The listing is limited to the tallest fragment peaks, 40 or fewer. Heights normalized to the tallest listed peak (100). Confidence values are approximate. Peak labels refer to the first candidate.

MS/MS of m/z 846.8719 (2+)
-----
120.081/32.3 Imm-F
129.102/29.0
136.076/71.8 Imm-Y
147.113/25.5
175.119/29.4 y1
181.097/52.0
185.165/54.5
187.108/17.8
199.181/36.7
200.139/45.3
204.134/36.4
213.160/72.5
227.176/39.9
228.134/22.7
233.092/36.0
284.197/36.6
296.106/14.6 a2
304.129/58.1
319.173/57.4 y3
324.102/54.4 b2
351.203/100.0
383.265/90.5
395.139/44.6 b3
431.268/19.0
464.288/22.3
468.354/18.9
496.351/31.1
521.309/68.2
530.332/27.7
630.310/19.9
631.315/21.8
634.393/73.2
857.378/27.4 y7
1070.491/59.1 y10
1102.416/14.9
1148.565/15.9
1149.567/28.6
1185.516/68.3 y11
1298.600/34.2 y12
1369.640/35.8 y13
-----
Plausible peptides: {"YC[Carbamidomethyl]AIDGGVFFEDGSR": "50%", "YC[Carbamidomethyl]ALDGGVFFEDGSR": "50%"}
Leucine and isoleucine cannot be told apart here.
Precursor neutral mass: 1691.729 Da

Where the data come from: The study covers Caenorhabditis elegans and Homo sapiens. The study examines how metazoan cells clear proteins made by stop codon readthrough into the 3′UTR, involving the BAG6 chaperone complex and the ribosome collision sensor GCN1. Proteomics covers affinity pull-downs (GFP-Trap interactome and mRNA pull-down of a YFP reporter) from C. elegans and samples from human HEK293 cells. The digesting enzyme was trypsin. The measurements used Q Exactive HF as the mass spectrometer and HCD for fragmentation.